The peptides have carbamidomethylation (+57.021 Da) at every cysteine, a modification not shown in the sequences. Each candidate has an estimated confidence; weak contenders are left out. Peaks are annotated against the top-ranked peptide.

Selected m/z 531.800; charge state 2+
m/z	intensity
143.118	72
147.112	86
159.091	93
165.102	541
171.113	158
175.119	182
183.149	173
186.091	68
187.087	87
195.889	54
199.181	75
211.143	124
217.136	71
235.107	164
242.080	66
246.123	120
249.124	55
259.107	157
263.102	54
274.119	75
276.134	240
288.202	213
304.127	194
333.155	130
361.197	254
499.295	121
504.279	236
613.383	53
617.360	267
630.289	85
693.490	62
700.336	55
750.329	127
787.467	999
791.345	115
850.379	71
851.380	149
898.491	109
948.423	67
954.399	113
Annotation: 143.12: internal-GL-CO | 171.11: internal-GL | 175.12: y1 | 259.11: b2-NH3 | 276.13: b2 | 288.20: y2 | 333.16: b3 | 504.28: y4 | 617.36: y5 | 787.47: y7 | 898.49: y8-NH3
Proposed sequence: FQGLISELR
Conf.: firm
Runners-up: none close
Formula: C48H79N13O14; Theoretical neutral mass: 1061.5869 Da; Matched intensity: 45%; Cleavages seen: 6 of 8; Species: Bos taurus; Order taken from the database: F1-Q2, S6-E7

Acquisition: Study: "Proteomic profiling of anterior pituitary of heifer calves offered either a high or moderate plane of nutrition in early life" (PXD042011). The material is from Bos taurus. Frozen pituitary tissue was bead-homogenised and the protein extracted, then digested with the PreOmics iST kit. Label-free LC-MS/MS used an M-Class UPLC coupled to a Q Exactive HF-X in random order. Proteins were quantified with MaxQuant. Recorded for this sample: material: anterior pituitary; time: 21 weeks of age. Protein digestion was performed with trypsin. The experiment used HCD for fragmentation.